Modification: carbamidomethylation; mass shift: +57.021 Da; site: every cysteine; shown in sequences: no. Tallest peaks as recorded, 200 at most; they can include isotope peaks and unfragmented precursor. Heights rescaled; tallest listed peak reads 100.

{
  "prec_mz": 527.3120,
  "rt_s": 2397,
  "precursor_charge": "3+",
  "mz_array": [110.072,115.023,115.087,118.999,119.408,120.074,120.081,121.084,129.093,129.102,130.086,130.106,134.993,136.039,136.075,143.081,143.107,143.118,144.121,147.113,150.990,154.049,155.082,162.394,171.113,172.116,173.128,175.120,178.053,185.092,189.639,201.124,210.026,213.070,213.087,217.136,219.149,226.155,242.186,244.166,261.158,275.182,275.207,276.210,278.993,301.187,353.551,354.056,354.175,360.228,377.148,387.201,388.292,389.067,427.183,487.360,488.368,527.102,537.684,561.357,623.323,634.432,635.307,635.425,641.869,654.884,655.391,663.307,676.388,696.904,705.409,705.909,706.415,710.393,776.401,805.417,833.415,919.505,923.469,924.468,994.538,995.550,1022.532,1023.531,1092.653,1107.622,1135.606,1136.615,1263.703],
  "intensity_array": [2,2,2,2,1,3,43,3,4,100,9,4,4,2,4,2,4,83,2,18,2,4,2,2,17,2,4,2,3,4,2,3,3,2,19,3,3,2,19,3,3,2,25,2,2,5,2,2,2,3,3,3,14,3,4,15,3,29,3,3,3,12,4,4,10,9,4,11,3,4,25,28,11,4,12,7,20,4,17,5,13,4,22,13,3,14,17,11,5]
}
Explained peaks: 120.081 is imm F; 121.084 is imm F+i; 129.102 is y1-H2O; 130.086 is y1-NH3; 130.106 is y1-H2O+i; 143.118 is a2; 144.121 is a2+i; 147.113 is y1; 171.113 is b2; 172.116 is b2+i; 242.186 is int LK; 244.166 is a3; 261.158 is int LF; 275.207 is y2; 276.210 is y2+i; 360.228 is int LFV; 387.201 is int TER; 388.292 is y3; 487.360 is y4; 488.368 is y4+i; 634.432 is y5; 654.884 is y10^2; 655.391 is y10^2+i; 696.904 is y11-NH3^2; 705.409 is y11^2; 705.909 is y11^2+i; 706.415 is y11^2+2i; 805.417 is a7; 833.415 is b7
Proposed peptide: GLTERFELFVLKK
Certainty: confident, 99%
PTMs: none; Chemical formula: C75H122N18O19; Monoisotopic mass: 1578.9134 Da; Backbone bonds with an ion: 8 of 12; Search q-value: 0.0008; Precursor neutral mass: 1578.914 Da; Order not fixed by the main ion series: G1-L2, E4-E7

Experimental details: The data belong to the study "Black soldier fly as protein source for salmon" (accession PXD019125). Organism: Salmo salar. Sample details: material: skin mucus; time: 7 weeks of feeding. Cleavage enzyme: trypsin. Run on Q Exactive, fragmented with HCD.